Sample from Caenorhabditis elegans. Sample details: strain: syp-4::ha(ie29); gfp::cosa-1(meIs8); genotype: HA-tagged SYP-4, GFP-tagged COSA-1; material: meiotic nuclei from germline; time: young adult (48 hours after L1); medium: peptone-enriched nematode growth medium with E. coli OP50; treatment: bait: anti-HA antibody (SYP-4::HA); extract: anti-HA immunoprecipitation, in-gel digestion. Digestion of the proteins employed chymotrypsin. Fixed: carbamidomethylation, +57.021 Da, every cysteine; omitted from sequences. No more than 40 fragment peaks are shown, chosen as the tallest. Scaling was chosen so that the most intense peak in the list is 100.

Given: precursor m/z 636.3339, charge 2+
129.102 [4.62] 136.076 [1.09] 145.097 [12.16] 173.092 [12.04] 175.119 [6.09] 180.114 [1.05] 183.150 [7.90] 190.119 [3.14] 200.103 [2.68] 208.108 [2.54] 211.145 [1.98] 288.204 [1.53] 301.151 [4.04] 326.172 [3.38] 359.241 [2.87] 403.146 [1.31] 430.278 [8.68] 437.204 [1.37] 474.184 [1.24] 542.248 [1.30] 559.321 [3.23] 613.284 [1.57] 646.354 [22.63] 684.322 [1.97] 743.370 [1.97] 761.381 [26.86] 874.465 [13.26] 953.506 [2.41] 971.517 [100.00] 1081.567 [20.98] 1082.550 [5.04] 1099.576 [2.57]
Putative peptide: TAQPIDSEAALR
P(correct): 0.99
Elemental formula: C53H90N16O20 | Calculated monoisotopic mass: 1270.6517 Da | Error: +1.2 ppm | Species: Caenorhabditis elegans | Observed mass: 1270.653 Da | Cleavage: one end was not made by the enzyme | Residues whose order the peaks leave open: T1-A2
Peak labels:
145.097 → a2
173.092 → b2
175.119 → y1
183.150 → internal PI-CO
200.103 → internal AQ
211.145 → internal PI
288.204 → y2
301.151 → b3
326.172 → internal PID
359.241 → y3
403.146 → internal DSEA
430.278 → y4
542.248 → internal PIDSE
559.321 → y5
613.284 → internal PIDSEA
646.354 → y6
743.370 → y7-H2O
761.381 → y7
874.465 → y8
953.506 → y9-H2O
971.517 → y9
1081.567 → y10-H2O
1082.550 → y10-NH3
1099.576 → y10